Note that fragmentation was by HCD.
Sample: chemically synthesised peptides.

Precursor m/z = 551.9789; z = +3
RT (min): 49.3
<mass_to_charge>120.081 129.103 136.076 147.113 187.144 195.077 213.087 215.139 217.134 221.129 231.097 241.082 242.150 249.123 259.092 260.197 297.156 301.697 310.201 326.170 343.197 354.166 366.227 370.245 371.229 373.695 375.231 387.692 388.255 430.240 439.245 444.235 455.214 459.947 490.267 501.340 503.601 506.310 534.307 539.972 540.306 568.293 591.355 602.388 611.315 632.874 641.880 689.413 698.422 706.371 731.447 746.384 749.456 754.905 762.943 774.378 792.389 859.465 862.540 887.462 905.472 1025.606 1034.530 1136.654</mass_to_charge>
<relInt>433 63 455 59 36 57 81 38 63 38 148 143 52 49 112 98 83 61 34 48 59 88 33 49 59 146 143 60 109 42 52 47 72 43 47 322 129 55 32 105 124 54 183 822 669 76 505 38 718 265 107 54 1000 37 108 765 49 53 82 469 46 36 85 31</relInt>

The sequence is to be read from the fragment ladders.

At charge 3+, a precursor m/z of 551.9789 gives a neutral mass of 1652.915 Da.

y ladder (C-terminus first), start = water + proton (19.018):
y1 147.113: +128.095 = K
y2 260.197: +113.084 = L/I
y3 388.255: +128.058 = Q
y4 501.340: +113.085 = L/I
y5 602.388: +101.048 = T
y6 749.456: +147.068 = F
y7 862.540: +113.084 = L/I
y8 1025.606: +163.066 = Y
From the last y ion up to MH+: 628.32 = a stretch that the mass alone does not identify

b series read N-terminus first; origin at a proton (1.007):
b2 259.092: +258.085 = perhaps E + E
b? 792.389: +533.297 = a stretch that the mass alone does not identify
b? 905.472: +113.083 = L/I

Joining the ladders at b 259.092 and y 1025.606: 370.23 = a stretch that the mass alone does not identify

Sequence with mass gaps: [gap 258.085][gap 370.23]YLFTLQLK. Read L as L or I.

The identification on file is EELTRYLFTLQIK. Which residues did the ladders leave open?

EE weighs 258.085, for the gap of 258.085.
LTR weighs 370.233, for the gap of 370.23.
Its calculated mass is 1652.914 Da, and the precursor gives 1652.915.

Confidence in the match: 99%
What each peak is: 749.456 y(6) | 602.388 y(5) | 774.378 b(6)-H2O | 698.422 y(11)++ | 611.315 b(5)-H2O | 641.880 y(10)++ | 887.462 b(7)-H2O | 136.076 Imm-Y | 120.081 Imm-F | 501.340 y(4) | 591.355 y(9)++ | 231.097 a(2) | 241.082 b(2)-H2O | 375.231 y(6)++ | 259.092 b(2) | 388.255 y(3) | 762.943 y(12)++ | 731.447 y(6)-H2O | 260.197 y(2) | 354.166 b(3)-H2O | 1034.530 b(8)-H2O | 862.540 y(7) | 632.874 y(10)-H2O++ | 455.214 b(4)-H2O | 129.103 y(1)-H2O | 301.697 y(5)++ | 387.692 b(6)-H2O++ | 371.229 y(3)-NH3 | 343.197 int. TLQ | 147.113 y(1) | 568.293 b(9)-H2O++ | 242.150 int. LQ | 249.123 int. FT | 370.245 y(3)-H2O | 792.389 b(6) | 444.235 b(7)-H2O++ | 490.267 int. FTLQ | 905.472 b(7) | 215.139 int. LT | 221.129 int. FT-CO | 689.413 y(11)-H2O++ | 187.144 int. LT-CO | 1025.606 y(8) | 366.227 y(6)-H2O++ | 534.307 int. LTRY